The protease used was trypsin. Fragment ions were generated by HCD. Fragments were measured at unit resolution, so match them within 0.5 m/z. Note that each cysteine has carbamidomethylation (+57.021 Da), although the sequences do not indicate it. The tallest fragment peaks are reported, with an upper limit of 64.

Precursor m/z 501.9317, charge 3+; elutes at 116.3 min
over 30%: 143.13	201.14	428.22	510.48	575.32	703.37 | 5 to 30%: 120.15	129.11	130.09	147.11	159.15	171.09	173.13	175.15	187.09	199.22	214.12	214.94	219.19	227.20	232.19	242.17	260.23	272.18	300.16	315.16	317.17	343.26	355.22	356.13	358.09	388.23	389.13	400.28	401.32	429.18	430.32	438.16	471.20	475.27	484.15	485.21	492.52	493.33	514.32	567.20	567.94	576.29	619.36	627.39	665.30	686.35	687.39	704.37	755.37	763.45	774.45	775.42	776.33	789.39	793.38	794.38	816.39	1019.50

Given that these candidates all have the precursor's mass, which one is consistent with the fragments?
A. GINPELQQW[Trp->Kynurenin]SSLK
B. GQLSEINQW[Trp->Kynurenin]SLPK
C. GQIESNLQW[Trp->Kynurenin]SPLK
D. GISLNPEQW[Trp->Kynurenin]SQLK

D

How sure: 90%
Assignments: 129.11 (y(1)-H2O), 143.13 (a(2)), 147.11 (y(1)), 171.09 (b(2)), 242.17 (y(2)-H2O), 260.23 (y(2)), 343.26 (a(4)), 388.23 (y(3)), 475.27 (y(4)), 485.21 (b(5)), 510.48 (y(8)++), 567.20 (y(9)++), 665.30 (y(5)), 793.38 (y(6)), 794.38 (y(6) 13C), 1019.50 (y(8))